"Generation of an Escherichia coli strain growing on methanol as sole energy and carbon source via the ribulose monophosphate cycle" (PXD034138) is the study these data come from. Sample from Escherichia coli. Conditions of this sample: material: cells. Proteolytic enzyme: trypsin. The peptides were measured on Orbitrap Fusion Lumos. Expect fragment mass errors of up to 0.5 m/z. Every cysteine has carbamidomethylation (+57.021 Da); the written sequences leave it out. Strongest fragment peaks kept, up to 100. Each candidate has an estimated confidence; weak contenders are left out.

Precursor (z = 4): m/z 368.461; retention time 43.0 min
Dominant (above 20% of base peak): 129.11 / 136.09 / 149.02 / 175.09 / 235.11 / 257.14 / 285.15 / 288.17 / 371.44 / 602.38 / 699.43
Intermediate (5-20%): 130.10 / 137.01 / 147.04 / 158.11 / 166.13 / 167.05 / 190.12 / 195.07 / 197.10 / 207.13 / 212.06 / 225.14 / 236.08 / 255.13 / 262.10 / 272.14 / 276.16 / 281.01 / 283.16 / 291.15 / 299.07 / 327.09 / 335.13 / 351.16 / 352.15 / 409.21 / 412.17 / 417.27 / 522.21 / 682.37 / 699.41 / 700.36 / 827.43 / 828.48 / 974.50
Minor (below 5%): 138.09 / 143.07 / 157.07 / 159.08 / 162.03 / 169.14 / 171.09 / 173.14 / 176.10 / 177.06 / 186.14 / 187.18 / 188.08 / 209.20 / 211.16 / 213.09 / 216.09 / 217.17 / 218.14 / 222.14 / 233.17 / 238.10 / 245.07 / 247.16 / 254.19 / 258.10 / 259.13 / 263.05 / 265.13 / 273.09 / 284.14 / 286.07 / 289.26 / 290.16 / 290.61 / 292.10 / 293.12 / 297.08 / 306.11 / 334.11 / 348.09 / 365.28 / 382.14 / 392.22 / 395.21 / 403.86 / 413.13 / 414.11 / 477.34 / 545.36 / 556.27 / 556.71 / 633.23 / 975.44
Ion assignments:
ion	m/z
y1	175.09
y2	288.17
y3	417.27
y4	545.36
y5	602.38
y6	699.43
y7	827.43
y8	974.50
y9^2+	556.27
y9^3+	371.44
y1-H2O	157.07
y1-NH3	158.11
a2	235.11
Imm-Y	136.09
y6 iso1	700.36
y7 iso1	828.48
y8 iso1	975.44
Sequences that fit:
- YVPHFKPGKELR - 0.99
Formula: C70H107N19O16; Calculated mass: 1469.8143 Da; Bonds covered: 9 of 11; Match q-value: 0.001; Organism: Escherichia coli; Order taken from the database: Y1-P3